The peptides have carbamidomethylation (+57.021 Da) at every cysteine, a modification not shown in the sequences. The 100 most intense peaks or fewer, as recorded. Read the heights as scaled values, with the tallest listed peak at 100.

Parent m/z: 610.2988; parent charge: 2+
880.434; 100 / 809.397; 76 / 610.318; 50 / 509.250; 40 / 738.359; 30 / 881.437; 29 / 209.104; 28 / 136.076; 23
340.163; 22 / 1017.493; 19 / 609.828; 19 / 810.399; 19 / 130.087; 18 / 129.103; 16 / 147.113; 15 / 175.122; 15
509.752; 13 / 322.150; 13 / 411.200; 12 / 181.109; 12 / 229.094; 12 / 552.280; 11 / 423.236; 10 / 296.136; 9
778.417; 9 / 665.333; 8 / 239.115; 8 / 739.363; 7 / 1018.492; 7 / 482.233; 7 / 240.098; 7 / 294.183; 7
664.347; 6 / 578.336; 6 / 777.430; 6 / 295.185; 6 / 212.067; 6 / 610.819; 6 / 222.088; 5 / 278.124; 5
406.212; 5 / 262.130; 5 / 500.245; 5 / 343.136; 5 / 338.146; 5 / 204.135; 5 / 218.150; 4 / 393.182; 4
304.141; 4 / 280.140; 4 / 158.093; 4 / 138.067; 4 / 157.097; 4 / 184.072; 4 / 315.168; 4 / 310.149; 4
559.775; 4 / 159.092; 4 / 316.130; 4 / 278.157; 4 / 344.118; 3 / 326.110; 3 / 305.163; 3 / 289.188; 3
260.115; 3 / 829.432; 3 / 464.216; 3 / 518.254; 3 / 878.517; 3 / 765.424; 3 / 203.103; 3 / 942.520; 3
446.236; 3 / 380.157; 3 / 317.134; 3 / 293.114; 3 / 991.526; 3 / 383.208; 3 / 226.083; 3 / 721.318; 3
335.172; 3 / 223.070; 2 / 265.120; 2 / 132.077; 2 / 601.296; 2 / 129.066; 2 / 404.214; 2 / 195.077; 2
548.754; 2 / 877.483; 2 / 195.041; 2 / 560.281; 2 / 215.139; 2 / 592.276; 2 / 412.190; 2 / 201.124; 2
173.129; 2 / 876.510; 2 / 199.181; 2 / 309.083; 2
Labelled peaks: 175.122 -> y(1), 423.236 -> y(3), 552.280 -> y(4), 738.359 -> y(5), 809.397 -> y(6), 880.434 -> y(7), 1017.493 -> y(8), 509.250 -> y(8)^2, 559.775 -> y(9)^2, 203.103 -> b(2), 340.163 -> b(3), 411.200 -> b(4), 482.233 -> b(5), 158.093 -> y(1)-NH3, 305.163 -> y(2)-NH3, 406.212 -> y(3)-NH3, 500.245 -> y(8)-H2O^2, 322.150 -> b(3)-H2O, 383.208 -> a(4), 601.296 -> prec-H2O^2, 181.109 -> internal HA-CO, 209.104 -> internal HA, 239.115 -> internal TH, 280.140 -> internal HAA, 310.149 -> internal THA, 316.130 -> internal WE, 159.092 -> immonium W, 509.752 -> y(8)^2 M+1, 560.281 -> y(9)^2 M+1, 739.363 -> y(5) M+1, 810.399 -> y(6) M+1, 881.437 -> y(7) M+1, 1018.492 -> y(8) M+1
Candidates:
1) TTHAAWETFR [confident]
Calculated monoisotopic mass: 1218.5782 Da | Precursor error: +4.0 ppm | Intensity explained: 58% | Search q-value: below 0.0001 | Source protein: Peroxisomal multifunctional enzyme type 2 (101745499, A0A8R2AN00) | Position in protein: 128-137 | Protein's organism: Bombyx mori | Observed mass: 1218.583 Da | Order not fixed by the main ion series: T8-F9

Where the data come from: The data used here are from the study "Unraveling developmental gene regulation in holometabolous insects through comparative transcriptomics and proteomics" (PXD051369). Organism: Bombyx mori. Sample details: material: whole animal; time: pupa, day 3 post-pupation; stage: pupa. Proteins were proteolysed with trypsin. For these measurements the instrument was Orbitrap Exploris 480 and fragmentation was done by HCD.